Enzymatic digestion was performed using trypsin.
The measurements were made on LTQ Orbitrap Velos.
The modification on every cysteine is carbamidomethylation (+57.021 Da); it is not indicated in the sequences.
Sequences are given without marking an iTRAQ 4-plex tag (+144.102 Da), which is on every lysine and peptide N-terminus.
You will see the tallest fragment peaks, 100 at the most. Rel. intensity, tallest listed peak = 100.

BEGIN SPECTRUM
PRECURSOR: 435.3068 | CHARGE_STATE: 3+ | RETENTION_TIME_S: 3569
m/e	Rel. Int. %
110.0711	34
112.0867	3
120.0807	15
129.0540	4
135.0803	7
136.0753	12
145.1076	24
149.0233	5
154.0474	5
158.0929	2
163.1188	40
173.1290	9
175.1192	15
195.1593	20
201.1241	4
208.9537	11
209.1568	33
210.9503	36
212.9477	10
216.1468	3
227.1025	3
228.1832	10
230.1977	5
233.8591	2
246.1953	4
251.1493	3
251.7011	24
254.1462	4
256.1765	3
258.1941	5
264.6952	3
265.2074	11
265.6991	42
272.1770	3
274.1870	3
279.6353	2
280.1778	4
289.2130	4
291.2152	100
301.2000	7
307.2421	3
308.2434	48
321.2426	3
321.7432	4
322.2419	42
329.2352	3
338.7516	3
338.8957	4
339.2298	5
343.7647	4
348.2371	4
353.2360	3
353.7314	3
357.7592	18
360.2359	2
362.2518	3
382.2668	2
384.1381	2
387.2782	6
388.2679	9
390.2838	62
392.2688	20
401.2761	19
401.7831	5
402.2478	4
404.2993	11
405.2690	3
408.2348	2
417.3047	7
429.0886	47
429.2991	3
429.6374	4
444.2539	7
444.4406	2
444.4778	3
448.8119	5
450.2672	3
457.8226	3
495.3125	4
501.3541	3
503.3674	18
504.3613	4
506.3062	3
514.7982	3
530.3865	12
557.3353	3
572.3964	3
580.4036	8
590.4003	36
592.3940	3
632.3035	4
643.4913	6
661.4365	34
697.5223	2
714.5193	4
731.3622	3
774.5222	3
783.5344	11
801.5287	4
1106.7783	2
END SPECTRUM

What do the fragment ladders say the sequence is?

A neutral mass of 1302.899 Da follows from the precursor at m/z 435.3068 with charge 3+.

The y-ion series, read from the C-terminus, with a start of 19.018 (water plus a proton):
y1 291.2152: +272.1974 = K(+144.10)
y2 390.2838: +99.0686 = V
y3 503.3674: +113.0836 = L/I
y4 590.4003: +87.0329 = S
y5 661.4365: +71.0362 = A
y6 774.5222: +113.0857 = L/I
Gap from the last y ion to MH+: 529.38 = a gap consistent with K(+144.10) + L/I, after taking off the terminal +144.10

The b series is read from the N-terminus and starts from a proton (1.007):
b1 417.3047: +416.2974 = K(+144.10) with the terminal +144.10
b2 530.3865: +113.0818 = L/I
b4 714.5193: +184.1328 = a gap consistent with A + L/I

Match: KLLASLVK, calculated mass 1302.896 Da. The steps do not tell L from I, so the letters chosen there are not shown by the ladders.

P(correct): 99%
Assigned peaks: 291.22 y1 | 390.28 y2 | 503.37 y3 | 590.40 y4 | 661.44 y5 | 774.52 y6 | 417.30 b1 | 209.16 b1^2 | 530.39 b2 | 265.70 b2^2 | 322.24 b3^2 | 714.52 b4 | 357.76 b4^2 | 401.28 b5^2 | 457.82 b6^2 | 274.19 y1-NH3 | 572.40 y4-H2O | 783.53 b5-H2O | 392.27 b5-H2O^2 | 448.81 b6-H2O^2 | 429.30 parent-H2O^3 | 173.13 internal-SL-CO | 201.12 internal-SL | 145.11 intact tag | 401.78 b5^2 13C | 429.64 parent-H2O^3 13C